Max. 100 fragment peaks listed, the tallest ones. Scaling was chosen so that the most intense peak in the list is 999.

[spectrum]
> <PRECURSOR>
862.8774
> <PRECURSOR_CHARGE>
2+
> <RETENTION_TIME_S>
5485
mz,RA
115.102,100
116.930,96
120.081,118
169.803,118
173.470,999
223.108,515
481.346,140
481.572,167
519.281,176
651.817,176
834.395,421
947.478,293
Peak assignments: 223.11 -> a2, 519.28 -> y5, 651.82 -> y12++, 834.40 -> y8, 947.48 -> y9
Best match: SYDGPEEIEADGLSDK
Posterior probability: 0.90
Theoretical neutral mass: 1723.7425 Da
Mass error: -1.3 ppm
Backbone bonds with an ion: 4 of 15
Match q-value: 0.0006
Protein match: Partitioning defective 3 homolog B (PARD3B, Q8TEW8)
Organism: Homo sapiens
Precursor neutral mass: 1723.740 Da
Residues the ladder does not order: S1-G4, P5-E7, E9-D11, G12-K16

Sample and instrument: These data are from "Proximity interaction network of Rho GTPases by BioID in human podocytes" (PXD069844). organism=Homo sapiens. The peptides come from proteins digested with trypsin. Instrument: Orbitrap Fusion.